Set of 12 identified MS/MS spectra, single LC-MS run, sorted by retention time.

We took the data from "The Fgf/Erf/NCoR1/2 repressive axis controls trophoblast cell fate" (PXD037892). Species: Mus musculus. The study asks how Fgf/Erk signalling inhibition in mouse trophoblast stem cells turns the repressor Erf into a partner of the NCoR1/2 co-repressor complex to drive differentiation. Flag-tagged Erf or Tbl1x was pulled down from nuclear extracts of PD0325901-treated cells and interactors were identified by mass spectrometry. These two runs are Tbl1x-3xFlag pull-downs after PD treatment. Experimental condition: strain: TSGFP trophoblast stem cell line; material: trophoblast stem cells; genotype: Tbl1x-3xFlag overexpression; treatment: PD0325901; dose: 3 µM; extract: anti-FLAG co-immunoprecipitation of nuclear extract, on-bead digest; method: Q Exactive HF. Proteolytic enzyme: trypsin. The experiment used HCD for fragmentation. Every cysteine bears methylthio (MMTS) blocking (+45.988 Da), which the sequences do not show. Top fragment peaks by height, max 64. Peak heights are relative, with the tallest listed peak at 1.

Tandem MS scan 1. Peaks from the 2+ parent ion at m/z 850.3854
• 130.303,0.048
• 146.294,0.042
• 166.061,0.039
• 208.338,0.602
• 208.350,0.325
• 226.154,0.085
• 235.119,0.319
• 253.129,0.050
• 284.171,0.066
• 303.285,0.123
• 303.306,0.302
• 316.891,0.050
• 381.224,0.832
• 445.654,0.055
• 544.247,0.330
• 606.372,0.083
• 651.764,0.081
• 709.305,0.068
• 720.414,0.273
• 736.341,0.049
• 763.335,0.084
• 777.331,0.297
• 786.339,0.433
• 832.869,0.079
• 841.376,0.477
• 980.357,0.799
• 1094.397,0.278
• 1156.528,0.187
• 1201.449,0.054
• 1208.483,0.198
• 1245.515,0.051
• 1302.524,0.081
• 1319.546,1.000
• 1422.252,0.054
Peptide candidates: {"RNSADCATDNPKPHK": "90%"}
Monoisotopic mass: 1698.7566 Da
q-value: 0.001
Fragment assignments: 226.15 = internal-PK | 235.12 = internal-PH | 284.17 = y2 | 381.22 = y3 | 544.25 = b5 | 606.37 = y5 | 651.76 = b12-NH3(2+) | 720.41 = y6 | 763.34 = y14-H2O(2+) | 777.33 = b14(2+) | 841.38 = precursor-H2O(2+) | 980.36 = b9 | 1094.40 = b10 | 1156.53 = y10 | 1302.52 = b12-NH3 | 1319.55 = b12

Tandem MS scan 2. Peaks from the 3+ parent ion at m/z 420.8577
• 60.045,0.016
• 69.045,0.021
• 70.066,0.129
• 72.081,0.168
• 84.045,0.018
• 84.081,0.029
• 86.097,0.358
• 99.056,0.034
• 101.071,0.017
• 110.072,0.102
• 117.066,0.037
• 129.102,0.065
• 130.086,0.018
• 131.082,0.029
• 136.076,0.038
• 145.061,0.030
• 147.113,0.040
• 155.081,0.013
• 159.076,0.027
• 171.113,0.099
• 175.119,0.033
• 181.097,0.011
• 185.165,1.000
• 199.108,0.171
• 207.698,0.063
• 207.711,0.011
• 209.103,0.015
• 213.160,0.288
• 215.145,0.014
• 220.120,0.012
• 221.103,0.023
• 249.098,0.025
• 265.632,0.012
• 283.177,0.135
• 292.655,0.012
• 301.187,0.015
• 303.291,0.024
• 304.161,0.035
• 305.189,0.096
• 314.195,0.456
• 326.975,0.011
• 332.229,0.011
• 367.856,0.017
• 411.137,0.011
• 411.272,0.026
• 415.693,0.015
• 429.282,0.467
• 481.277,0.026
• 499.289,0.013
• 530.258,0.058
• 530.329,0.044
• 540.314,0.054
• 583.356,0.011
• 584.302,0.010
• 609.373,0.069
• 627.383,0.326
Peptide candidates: {"GSGTQHYPEER": "90%"}
Monoisotopic mass: 1259.5531 Da
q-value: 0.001
Fragment assignments: 60.05 = S immonium | 70.07 = P immonium | 84.05 = E-H2O immonium | 101.07 = Q immonium | 110.07 = H immonium | 117.07 = a2 | 136.08 = Y immonium | 145.06 = b2 | 175.12 = y1 | 265.63 = y4(2+) | 304.16 = y2 | 415.69 = y6(2+) | 530.26 = y4

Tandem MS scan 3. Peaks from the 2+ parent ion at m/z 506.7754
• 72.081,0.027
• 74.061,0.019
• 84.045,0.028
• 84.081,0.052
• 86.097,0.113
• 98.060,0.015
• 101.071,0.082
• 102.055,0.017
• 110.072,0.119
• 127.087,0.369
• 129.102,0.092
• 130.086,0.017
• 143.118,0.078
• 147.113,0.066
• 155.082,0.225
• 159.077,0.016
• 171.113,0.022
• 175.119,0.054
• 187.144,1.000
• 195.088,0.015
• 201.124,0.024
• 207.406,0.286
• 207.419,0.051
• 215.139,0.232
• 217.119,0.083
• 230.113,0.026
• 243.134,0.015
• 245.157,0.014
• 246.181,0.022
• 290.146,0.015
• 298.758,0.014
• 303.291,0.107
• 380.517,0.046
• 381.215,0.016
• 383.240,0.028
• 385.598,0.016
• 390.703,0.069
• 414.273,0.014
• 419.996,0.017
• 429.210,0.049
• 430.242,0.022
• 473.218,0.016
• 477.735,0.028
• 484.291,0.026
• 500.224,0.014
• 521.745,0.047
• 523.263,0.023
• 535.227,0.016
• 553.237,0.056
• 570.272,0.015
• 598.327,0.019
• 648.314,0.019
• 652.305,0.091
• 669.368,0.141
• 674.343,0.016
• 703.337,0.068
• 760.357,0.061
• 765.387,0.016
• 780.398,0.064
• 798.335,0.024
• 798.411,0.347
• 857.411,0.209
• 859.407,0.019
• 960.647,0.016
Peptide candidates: {"TLEANTHVK": "99%"}
Monoisotopic mass: 1011.5349 Da
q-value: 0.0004
Fragment assignments: 72.08 = V immonium | 74.06 = a1 | 84.05 = E-H2O immonium | 84.08 = K-NH3 immonium | 86.10 = L/I immonium | 102.06 = E immonium | 110.07 = H immonium | 129.10 = y1-H2O | 130.09 = y1-NH3 | 147.11 = y1 | 187.14 = a2 | 215.14 = b2 | 243.13 = internal-LE | 246.18 = y2 | 383.24 = y3 | 390.70 = y7-H2O(2+) | 484.29 = y4 | 598.33 = y5 | 669.37 = y6 | 780.40 = y7-H2O | 798.41 = y7

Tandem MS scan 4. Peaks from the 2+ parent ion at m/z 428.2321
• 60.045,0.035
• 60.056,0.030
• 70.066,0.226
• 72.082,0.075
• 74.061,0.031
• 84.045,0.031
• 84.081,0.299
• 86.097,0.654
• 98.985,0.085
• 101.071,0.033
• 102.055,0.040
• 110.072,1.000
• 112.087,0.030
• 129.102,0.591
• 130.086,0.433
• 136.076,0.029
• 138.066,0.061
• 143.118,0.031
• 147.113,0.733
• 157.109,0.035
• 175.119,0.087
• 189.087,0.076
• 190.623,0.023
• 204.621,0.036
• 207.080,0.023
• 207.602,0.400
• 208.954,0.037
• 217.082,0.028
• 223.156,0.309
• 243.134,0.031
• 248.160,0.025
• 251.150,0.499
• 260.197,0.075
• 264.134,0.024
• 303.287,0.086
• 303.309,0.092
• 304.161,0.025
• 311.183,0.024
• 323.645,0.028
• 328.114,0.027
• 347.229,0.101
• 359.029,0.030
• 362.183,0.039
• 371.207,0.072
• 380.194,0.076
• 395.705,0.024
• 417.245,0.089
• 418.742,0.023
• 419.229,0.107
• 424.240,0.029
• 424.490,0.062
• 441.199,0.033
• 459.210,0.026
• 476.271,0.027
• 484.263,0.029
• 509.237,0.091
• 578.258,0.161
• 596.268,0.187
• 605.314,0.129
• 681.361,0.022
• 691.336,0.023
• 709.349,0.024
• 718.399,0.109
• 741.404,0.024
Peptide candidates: {"HLEESIK": "99%"}
Monoisotopic mass: 854.4498 Da
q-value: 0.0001
Fragment assignments: 60.05 = S immonium | 84.05 = E-H2O immonium | 84.08 = K-NH3 immonium | 86.10 = L/I immonium | 102.06 = E immonium | 110.07 = H immonium | 129.10 = y1-H2O | 130.09 = y1-NH3 | 147.11 = y1 | 189.09 = internal-ES-CO | 217.08 = internal-ES | 223.16 = a2 | 243.13 = internal-LE | 251.15 = b2 | 260.20 = y2 | 347.23 = y3 | 362.18 = b3-H2O | 380.19 = b3 | 419.23 = precursor-H2O(2+) | 459.21 = internal-LEES | 476.27 = y4 | 509.24 = b4 | 578.26 = b5-H2O | 596.27 = b5 | 605.31 = y5 | 681.36 = a6 | 691.34 = b6-H2O | 709.35 = b6 | 718.40 = y6

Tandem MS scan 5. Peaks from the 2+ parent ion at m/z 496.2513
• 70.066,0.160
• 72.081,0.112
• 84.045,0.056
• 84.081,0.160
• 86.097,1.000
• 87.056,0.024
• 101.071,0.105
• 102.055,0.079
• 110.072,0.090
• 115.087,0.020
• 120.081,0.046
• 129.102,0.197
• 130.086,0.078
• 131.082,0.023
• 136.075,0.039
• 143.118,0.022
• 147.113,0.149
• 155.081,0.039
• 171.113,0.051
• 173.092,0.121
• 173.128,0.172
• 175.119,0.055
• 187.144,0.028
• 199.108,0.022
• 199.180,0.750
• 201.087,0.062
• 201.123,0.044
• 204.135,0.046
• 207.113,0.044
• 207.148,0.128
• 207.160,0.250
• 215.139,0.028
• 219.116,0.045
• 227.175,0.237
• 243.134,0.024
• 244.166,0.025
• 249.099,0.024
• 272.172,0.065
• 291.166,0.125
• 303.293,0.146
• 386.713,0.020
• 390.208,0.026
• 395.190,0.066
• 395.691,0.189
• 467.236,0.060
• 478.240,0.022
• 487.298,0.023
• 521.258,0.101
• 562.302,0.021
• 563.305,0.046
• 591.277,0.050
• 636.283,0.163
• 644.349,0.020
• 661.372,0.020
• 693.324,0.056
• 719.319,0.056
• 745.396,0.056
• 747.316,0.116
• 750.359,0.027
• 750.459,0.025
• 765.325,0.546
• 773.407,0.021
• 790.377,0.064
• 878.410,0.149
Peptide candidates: {"LLEDTESGK": "99%"}
Monoisotopic mass: 990.4870 Da
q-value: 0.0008
Fragment assignments: 84.05 = E-H2O immonium | 84.08 = K-NH3 immonium | 86.10 = L/I immonium | 102.06 = E immonium | 129.10 = y1-H2O | 130.09 = y1-NH3 | 147.11 = y1 | 199.18 = a2 | 204.14 = y2 | 215.14 = internal-LE-CO | 227.18 = b2 | 243.13 = internal-LE | 291.17 = y3 | 521.26 = y5 | 636.28 = y6 | 747.32 = y7-H2O | 765.33 = y7 | 878.41 = y8

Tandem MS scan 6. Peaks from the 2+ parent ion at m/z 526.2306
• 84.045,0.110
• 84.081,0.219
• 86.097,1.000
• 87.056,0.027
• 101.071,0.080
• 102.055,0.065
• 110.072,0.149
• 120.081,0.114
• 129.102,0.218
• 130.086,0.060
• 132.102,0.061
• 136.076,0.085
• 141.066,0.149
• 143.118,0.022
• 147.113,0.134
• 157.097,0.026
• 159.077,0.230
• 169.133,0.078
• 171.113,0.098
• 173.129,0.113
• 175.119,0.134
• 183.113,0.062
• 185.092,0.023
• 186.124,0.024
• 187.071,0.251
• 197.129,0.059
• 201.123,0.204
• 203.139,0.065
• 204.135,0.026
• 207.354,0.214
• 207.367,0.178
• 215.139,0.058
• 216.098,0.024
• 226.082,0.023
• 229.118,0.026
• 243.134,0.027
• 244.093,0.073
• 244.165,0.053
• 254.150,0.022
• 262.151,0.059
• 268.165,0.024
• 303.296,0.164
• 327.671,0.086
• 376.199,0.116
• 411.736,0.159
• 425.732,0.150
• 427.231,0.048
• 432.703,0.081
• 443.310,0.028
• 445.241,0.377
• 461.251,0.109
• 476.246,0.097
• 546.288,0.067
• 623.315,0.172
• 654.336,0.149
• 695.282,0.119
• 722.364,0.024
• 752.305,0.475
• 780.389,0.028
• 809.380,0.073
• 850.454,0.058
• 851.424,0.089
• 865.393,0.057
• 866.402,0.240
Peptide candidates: {"ADIGCTPGSGK": "99%"}
Monoisotopic mass: 1050.4474 Da
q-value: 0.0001
Fragment assignments: 84.08 = K-NH3 immonium | 86.10 = L/I immonium | 129.10 = y1-H2O | 130.09 = y1-NH3 | 147.11 = y1 | 159.08 = a2 | 186.12 = y2-H2O | 187.07 = b2 | 204.14 = y2 | 427.23 = y5-H2O | 445.24 = y5 | 546.29 = y6 | 695.28 = y7 | 752.31 = y8 | 865.39 = y9

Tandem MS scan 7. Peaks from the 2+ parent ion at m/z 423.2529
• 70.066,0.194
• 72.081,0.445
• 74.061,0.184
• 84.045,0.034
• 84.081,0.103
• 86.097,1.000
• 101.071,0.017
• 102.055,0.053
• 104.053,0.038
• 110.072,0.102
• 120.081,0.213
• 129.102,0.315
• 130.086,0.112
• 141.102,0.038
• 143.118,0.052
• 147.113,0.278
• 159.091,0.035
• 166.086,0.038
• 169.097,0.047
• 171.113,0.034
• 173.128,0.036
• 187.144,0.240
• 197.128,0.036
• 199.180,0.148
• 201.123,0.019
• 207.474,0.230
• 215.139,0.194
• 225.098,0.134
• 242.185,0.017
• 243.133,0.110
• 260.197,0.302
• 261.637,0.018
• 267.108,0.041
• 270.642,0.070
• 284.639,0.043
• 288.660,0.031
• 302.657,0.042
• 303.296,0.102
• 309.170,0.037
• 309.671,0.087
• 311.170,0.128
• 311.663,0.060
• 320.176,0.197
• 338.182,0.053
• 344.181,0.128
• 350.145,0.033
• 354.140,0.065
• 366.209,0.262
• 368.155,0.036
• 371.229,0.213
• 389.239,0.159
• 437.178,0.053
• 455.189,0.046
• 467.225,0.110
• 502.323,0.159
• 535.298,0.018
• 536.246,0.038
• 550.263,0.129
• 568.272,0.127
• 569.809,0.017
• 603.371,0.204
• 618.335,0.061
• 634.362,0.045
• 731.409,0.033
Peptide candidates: {"TLELELK": "85%", "TLEELLK": "5%"}
Another sequence also explains some of the peaks.
Monoisotopic mass: 844.4906 Da
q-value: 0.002
Fragment assignments for the first candidate: 74.06 = a1 | 84.05 = E-H2O immonium | 84.08 = K-NH3 immonium | 86.10 = L/I immonium | 102.06 = E immonium | 129.10 = y1-H2O | 130.09 = y1-NH3 | 147.11 = y1 | 187.14 = a2 | 197.13 = b2-H2O | 215.14 = b2 | 242.19 = y2-H2O | 260.20 = y2 | 344.18 = b3 | 371.23 = y3-H2O | 389.24 = y3 | 502.32 = y4

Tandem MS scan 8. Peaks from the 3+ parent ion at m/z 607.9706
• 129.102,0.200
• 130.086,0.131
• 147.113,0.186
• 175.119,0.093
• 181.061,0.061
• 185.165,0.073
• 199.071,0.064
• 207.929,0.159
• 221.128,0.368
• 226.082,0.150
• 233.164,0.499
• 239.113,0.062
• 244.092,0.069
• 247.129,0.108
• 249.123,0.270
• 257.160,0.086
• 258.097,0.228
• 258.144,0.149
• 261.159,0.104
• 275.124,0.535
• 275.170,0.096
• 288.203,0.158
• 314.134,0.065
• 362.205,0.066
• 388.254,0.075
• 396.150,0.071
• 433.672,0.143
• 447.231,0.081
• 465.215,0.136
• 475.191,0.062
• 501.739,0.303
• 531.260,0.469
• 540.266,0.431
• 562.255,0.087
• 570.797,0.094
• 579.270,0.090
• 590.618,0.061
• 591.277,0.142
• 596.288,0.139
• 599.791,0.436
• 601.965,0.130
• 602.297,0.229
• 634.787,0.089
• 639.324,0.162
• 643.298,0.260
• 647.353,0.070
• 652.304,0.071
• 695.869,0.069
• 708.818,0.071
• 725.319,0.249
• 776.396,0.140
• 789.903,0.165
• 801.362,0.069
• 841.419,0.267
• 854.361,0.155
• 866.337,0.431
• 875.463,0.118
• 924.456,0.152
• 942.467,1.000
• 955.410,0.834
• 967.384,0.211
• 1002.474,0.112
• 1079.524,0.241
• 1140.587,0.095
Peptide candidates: {"ENSTLHHQVEQMLQK": "99%"}
Monoisotopic mass: 1820.8839 Da
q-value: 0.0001
Fragment assignments: 129.10 = y1-H2O | 130.09 = y1-NH3 | 147.11 = y1 | 226.08 = b2-H2O | 244.09 = b2 | 257.16 = y2-H2O | 258.14 = y2-NH3 | 275.17 = y2 | 388.25 = y3 | 465.22 = b8-H2O(2+) | 570.80 = y9(2+) | 579.27 = b10-H2O(2+) | 601.97 = precursor-H2O(3+) | 602.30 = precursor-NH3(3+) | 639.32 = y10(2+) | 643.30 = b11-H2O(2+) | 647.35 = y5 | 652.30 = b11(2+) | 695.87 = y11(2+) | 708.82 = b12-H2O(2+) | 776.40 = y6 | 789.90 = y13(2+) | 801.36 = b7-H2O | 875.46 = y7 | 1140.59 = y9

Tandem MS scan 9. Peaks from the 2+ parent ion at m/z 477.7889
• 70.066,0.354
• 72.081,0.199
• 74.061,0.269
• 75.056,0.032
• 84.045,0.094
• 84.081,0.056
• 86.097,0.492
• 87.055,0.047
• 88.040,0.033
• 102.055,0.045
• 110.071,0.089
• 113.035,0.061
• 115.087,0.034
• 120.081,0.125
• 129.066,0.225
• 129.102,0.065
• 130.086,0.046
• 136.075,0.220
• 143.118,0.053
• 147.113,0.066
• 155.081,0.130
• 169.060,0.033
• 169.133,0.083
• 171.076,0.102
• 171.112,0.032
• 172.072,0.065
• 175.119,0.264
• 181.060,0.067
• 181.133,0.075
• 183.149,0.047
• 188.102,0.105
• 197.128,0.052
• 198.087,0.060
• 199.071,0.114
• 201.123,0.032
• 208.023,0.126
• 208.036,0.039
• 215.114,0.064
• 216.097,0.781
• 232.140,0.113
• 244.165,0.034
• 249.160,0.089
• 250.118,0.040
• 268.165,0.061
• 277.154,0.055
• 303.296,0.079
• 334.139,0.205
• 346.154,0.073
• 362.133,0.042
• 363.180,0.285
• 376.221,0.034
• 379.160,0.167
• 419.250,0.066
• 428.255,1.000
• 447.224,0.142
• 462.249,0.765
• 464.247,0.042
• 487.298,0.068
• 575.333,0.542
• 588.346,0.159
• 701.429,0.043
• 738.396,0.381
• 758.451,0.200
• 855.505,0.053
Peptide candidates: {"VPGLTQALR": "99%"}
Monoisotopic mass: 953.5658 Da
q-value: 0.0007
Fragment assignments: 70.07 = P immonium | 72.08 = V immonium | 74.06 = T immonium | 84.05 = Q-NH3 immonium | 86.10 = L/I immonium | 169.13 = a2 | 175.12 = y1 | 197.13 = b2 | 268.17 = internal-PGL | 419.25 = y8-H2O(2+) | 428.26 = y8(2+) | 487.30 = y4 | 588.35 = y5 | 701.43 = y6 | 758.45 = y7 | 855.51 = y8
Likely also present: TNYLVMGR, charge 2, m/z 477.24; its peaks: 216.10 = b2 | 232.14 = y2 | 363.18 = y3 | 379.16 = b3 | 462.25 = y4 | 575.33 = y5 | 738.40 = y6

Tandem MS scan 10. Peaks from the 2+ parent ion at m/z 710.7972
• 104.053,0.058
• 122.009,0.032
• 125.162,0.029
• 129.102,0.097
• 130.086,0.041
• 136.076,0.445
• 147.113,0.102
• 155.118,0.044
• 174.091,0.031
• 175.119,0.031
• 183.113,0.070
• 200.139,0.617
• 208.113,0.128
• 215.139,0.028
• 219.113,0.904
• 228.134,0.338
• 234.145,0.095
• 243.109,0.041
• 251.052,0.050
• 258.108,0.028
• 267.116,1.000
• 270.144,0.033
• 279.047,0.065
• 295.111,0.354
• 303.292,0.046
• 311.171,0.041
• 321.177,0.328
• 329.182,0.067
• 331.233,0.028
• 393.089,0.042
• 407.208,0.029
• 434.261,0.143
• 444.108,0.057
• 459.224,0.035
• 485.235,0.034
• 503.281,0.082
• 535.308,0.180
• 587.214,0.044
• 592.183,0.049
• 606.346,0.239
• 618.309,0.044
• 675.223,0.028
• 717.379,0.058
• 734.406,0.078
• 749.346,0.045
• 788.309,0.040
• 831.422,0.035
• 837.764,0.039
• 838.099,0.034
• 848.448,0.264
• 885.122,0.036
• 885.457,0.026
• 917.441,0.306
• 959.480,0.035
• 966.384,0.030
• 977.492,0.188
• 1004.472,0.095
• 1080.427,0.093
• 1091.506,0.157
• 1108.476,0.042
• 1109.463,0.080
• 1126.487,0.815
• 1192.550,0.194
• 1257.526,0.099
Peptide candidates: {"YMCENQATISSK": "99%"}
Monoisotopic mass: 1419.5833 Da
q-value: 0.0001
Fragment assignments: 104.05 = M immonium | 129.10 = y1-H2O | 130.09 = y1-NH3 | 136.08 = Y immonium | 147.11 = y1 | 215.14 = internal-TI | 234.15 = y2 | 243.11 = internal-NQ | 251.05 = internal-CE-CO | 267.12 = a2 | 279.05 = internal-CE | 295.11 = b2 | 321.18 = y3 | 393.09 = internal-CEN | 434.26 = y4 | 444.11 = b3 | 535.31 = y5 | 606.35 = y6 | 717.38 = y7-NH3 | 734.41 = y7 | 831.42 = y8-NH3 | 848.45 = y8 | 959.48 = y9-H2O | 977.49 = y9 | 1108.48 = y10-H2O | 1109.46 = y10-NH3 | 1126.49 = y10 | 1257.53 = y11

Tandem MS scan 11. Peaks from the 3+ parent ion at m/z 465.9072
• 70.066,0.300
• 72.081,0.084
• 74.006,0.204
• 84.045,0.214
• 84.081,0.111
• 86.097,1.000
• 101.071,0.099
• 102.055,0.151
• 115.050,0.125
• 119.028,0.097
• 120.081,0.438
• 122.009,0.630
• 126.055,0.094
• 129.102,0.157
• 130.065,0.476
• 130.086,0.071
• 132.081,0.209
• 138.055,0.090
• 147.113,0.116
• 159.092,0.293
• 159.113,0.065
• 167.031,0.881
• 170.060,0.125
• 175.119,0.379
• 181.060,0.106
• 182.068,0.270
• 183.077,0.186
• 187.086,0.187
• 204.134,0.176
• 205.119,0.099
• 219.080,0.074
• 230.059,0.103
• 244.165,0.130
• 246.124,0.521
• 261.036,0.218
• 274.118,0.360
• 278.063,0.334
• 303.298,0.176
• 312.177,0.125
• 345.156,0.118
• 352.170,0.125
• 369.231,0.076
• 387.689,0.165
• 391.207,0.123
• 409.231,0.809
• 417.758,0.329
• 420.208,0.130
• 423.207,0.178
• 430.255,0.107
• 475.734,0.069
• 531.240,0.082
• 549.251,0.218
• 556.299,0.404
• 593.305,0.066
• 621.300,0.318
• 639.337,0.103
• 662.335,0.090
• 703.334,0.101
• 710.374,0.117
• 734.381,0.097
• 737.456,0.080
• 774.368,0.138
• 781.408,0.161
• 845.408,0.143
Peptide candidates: {"RTFSELIESEGK": "99%"}
Monoisotopic mass: 1394.7042 Da
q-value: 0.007
Fragment assignments: 84.05 = E-H2O immonium | 84.08 = K-NH3 immonium | 86.10 = L/I immonium | 102.06 = E immonium | 120.08 = F immonium | 129.10 = y1-H2O | 130.09 = y1-NH3 | 147.11 = y1 | 204.13 = y2 | 420.21 = y4 | 531.24 = y5-H2O | 549.25 = y5 | 593.31 = a5 | 621.30 = b5 | 662.34 = y6 | 734.38 = b6
Likely also present: CQSWAAM[+15.9949]FPHR, charge 3, m/z 465.86; its peaks: 175.12 = y1 | 278.06 = b2 | 312.18 = y2 | 409.23 = y3 | 556.30 = y4 | 703.33 = y5 | 774.37 = y6 | 845.41 = y7

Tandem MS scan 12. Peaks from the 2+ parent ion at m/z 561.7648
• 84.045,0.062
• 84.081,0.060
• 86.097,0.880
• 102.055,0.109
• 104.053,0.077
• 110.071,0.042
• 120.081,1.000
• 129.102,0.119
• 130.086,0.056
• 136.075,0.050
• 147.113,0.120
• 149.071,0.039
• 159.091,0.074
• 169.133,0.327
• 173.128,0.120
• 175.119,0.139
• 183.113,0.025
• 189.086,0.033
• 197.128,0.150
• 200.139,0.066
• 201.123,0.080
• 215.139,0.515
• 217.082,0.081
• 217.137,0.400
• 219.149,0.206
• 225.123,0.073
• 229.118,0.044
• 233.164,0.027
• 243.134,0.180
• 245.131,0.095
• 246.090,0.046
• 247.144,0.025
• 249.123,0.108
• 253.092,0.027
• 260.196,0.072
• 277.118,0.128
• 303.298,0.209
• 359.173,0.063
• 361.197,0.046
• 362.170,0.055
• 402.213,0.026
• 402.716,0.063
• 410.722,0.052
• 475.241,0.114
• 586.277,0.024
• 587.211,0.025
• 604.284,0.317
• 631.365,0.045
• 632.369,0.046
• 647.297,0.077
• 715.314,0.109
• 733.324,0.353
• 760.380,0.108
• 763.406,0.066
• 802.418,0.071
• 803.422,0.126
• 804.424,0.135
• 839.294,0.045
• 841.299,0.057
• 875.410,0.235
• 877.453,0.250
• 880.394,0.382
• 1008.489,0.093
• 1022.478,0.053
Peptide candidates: {"ELFEENWR": "99%"}
Monoisotopic mass: 1121.5142 Da
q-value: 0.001
Fragment assignments: 84.05 = E-H2O immonium | 86.10 = L/I immonium | 102.06 = a1 | 120.08 = F immonium | 159.09 = W immonium | 175.12 = y1 | 215.14 = a2 | 225.12 = b2-H2O | 243.13 = b2 | 249.12 = internal-FE-CO | 277.12 = internal-FE | 361.20 = y2 | 475.24 = y3 | 586.28 = y4-H2O | 604.28 = y4 | 715.31 = y5-H2O | 733.32 = y5 | 880.39 = y6
Likely also present: VFDLEDEVR, charge 2, m/z 561.28; its peaks: 247.14 = b2 | 362.17 = b3 | 647.30 = y5 | 760.38 = y6 | 875.41 = y7 | 1022.48 = y8